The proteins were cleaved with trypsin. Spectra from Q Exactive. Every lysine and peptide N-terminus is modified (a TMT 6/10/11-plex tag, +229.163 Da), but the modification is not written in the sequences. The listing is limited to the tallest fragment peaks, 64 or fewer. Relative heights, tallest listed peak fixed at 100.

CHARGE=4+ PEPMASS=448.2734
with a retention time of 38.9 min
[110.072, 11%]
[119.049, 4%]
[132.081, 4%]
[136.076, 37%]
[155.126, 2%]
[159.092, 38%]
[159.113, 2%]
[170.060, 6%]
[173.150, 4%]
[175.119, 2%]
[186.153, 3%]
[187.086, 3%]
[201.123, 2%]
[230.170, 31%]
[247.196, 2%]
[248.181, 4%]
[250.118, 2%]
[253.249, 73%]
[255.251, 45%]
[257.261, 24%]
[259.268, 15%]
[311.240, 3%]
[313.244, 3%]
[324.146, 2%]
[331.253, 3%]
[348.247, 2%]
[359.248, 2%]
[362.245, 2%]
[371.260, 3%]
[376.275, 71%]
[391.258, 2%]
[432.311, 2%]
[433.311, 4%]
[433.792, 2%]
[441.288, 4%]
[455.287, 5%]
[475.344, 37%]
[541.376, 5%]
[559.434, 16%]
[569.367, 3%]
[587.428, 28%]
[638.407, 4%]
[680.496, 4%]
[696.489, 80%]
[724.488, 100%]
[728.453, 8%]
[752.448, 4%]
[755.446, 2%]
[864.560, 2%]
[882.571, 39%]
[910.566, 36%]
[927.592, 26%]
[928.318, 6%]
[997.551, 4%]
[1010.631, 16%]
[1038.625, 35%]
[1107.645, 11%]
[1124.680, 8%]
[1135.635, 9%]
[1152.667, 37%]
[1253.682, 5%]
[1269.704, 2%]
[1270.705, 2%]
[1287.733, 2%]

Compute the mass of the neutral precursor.
1789.064 Da, which is the difference m/z − 1.00728 multiplied by 4.

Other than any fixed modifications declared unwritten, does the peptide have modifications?
None.

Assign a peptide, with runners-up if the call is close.
KHWQNYVK
Assignment confidence: confident

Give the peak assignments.
y1 +K 376.275, y2 +V 475.344, y3 +Y 638.407, y4 +N 752.448, b1 +K 587.428, b2 +H 724.488, b3 +W 910.566, b4 +Q 1038.625, b5 +N 1152.667, y1-NH3 359.248, b5-NH3 1135.635, a1 559.434, a2 696.489, a3 882.571, a4 1010.631, a5 1124.680, int. HW 324.146, imm. H 110.072, imm. Y 136.076, imm. W 159.092, intact tag 230.170

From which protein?
60S ribosomal protein L13 (KIW84_060211, A0A9D4VZG3, Pisum sativum), residues 15 to 22 (other genes whose proteins hold it: 2).

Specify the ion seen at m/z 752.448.
The signal at m/z 752.448 is annotated y4: the last 4 residues (NYVK), charge 1+.

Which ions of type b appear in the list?
b1, b2, b3, b4 and b5.